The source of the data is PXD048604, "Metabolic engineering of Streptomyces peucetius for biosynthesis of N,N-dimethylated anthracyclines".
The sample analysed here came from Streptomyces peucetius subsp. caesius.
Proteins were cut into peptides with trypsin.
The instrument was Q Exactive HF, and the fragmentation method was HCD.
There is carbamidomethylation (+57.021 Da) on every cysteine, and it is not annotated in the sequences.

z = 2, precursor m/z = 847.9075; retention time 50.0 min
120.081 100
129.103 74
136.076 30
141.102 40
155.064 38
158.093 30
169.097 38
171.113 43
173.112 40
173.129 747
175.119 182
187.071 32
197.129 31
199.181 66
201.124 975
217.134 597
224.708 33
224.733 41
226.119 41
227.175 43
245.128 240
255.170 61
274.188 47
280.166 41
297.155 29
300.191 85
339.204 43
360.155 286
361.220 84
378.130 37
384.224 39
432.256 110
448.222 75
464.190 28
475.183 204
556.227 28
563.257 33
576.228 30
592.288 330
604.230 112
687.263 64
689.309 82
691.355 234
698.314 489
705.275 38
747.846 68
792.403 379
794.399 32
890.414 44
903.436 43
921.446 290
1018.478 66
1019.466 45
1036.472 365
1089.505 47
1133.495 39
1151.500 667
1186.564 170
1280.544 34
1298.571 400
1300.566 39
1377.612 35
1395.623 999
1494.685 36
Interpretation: SLVPFDDETVCASVR
Confidence: 0.99
Molecular formula: C72H115N19O26S
Calculated mass: 1693.7981 Da
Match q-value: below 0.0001
Protein match: 3-methyl-2-oxobutanoate dehydrogenase (2-methylpropanoyl-transferring) (OGH68_18885, A0ABY6I8L4)
Residues: 244-258
Observed mass: 1693.800 Da
Residues whose order the peaks leave open: S1-L2
Ions assigned:
- y(1), 175.119
- y(2), 274.188
- y(3), 361.220
- y(4), 432.256
- y(5), 592.288
- y(6), 691.355
- y(7), 792.403
- y(8), 921.446
- y(9), 1036.472
- y(10), 1151.500
- y(11), 1298.571
- y(12), 1395.623
- y(12)²⁺, 698.314
- y(13), 1494.685
- y(13)²⁺, 747.846
- b(2), 201.124
- b(3), 300.191
- y(1)-NH3, 158.093
- y(8)-H2O, 903.436
- y(10)-H2O, 1133.495
- y(12)-H2O, 1377.612
- y(12)-H2O²⁺, 689.309
- a(2), 173.129
- internal-VP, 197.129
- internal-PF-CO, 217.134
- internal-PF, 245.128
- internal-PFD, 360.155
- internal-FDD, 378.130
- internal-PFDD, 475.183
- internal-PFDDET, 705.275
- imm(F), 120.081